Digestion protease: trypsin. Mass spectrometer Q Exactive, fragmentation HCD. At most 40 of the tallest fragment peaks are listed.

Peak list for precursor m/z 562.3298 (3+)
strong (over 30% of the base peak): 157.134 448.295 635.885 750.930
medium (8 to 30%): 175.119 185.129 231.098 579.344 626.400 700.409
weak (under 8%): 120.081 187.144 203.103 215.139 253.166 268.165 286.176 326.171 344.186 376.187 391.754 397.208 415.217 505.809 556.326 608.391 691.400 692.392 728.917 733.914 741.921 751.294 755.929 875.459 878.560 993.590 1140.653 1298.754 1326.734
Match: AITEIFDLRPGAIIR [almost certain]
Modifications: none
Molecular formula: C77H129N21O21
Mass error: +0.2 ppm
Bonds covered: 9 of 14
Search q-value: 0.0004
Measured neutral mass: 1683.968 Da
Order not shown by the fragments: A1-I2, P10-I14
Fragment matches:
120.08,F immonium
157.13,a2
175.12,y1
185.13,b2
187.14,internal IT-CO
203.10,internal TE-CO
215.14,internal IT
231.10,internal TE
268.17,b3-H2O
286.18,b3
376.19,internal IFD
391.75,y7++
397.21,b4-H2O
415.22,b4
448.30,y8++
505.81,y9++
556.33,precursor-H2O+++
579.34,y10++
626.40,y6
635.89,y11++
691.40,y12-H2O++
700.41,y12++
741.92,y13-H2O++
750.93,y13++
755.93,b14++
878.56,y8-NH3
993.59,y9-NH3
1140.65,y10-NH3